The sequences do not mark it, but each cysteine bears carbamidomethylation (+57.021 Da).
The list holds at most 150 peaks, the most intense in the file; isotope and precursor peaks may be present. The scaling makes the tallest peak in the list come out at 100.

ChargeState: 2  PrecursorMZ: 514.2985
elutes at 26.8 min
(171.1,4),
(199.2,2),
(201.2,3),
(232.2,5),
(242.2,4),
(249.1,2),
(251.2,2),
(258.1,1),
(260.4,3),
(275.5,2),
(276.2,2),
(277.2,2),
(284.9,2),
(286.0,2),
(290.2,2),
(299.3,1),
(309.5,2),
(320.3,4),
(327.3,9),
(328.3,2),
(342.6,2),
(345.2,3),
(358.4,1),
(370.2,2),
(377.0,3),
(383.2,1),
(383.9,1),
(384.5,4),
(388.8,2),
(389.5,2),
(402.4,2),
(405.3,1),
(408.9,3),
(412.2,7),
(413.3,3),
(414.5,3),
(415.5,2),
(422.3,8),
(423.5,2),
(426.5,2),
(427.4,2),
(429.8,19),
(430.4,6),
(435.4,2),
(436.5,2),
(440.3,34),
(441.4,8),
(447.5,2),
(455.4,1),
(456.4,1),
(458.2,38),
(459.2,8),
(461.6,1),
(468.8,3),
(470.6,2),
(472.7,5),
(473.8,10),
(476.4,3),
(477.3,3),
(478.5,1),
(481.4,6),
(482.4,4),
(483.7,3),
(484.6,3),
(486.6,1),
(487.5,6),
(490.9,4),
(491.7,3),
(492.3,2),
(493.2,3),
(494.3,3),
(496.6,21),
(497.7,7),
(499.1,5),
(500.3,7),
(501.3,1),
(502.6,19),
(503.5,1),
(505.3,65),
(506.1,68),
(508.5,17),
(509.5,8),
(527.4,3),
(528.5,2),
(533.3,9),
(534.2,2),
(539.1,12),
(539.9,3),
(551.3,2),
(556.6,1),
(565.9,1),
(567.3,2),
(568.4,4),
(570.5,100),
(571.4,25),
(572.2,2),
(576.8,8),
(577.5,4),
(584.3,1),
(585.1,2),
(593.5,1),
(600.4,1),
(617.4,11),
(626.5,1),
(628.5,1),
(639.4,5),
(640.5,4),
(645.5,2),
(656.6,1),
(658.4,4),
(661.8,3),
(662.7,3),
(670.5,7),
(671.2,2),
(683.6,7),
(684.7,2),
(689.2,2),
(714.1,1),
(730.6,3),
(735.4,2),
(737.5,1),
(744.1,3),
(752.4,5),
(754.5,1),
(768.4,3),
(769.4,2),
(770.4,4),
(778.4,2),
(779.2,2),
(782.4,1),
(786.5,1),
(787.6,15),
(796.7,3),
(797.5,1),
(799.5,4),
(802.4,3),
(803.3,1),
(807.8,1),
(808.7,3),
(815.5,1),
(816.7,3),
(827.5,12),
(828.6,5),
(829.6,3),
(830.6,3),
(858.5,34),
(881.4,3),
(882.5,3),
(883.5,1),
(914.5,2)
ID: LSGSIPAGIGR - 98%
Mods: none; Formula: C44H78N14O14; Intensity explained: 36%; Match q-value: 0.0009
Fragment annotation:
232.2,y2
570.5,y6
770.4,y8
827.5,y9
201.2,b2
458.2,b5
752.4,y8-H2O
440.3,b5-H2O
327.3,b4-H2O or y3-H2O
505.3,precursor-H2O++
441.4,b5-H2O isotope
459.2,b5 isotope
571.4,y6 isotope
828.6,y9 isotope

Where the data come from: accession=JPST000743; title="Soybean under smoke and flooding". Conditions of this sample: organism: Glycine max. Enzyme used for proteolysis: trypsin. Instrument used: LTQ Orbitrap. The fragment scans are low resolution (about ±0.5 m/z).